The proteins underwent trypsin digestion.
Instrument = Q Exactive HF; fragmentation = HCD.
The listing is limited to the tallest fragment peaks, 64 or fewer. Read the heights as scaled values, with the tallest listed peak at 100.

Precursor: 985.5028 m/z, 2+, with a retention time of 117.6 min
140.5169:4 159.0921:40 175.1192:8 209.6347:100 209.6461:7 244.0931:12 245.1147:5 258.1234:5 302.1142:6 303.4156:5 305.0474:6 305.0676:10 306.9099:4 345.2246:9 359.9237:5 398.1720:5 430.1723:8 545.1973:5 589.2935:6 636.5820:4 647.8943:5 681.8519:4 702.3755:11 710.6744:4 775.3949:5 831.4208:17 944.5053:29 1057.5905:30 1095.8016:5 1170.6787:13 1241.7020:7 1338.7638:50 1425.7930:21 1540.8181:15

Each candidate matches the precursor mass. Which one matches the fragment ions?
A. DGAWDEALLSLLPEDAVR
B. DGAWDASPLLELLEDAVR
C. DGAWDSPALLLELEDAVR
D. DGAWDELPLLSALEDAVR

DGAWDSPALLLELEDAVR, labeled C. b and y ion matches: 8 for A, 12 for B, 15 for C and 9 for D.

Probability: 99%
Fragment annotation:
y1 175.1192
y3 345.2246
y5 589.2935
y6 702.3755
y7 831.4208
y8 944.5053
y9 1057.5905
y10 1170.6787
y11 1241.7020
y12 1338.7638
y13 1425.7930
y14 1540.8181
b3 244.0931
b4 430.1723
b5 545.1973
int(AW) 258.1234
int(WD) 302.1142
imm. W 159.0921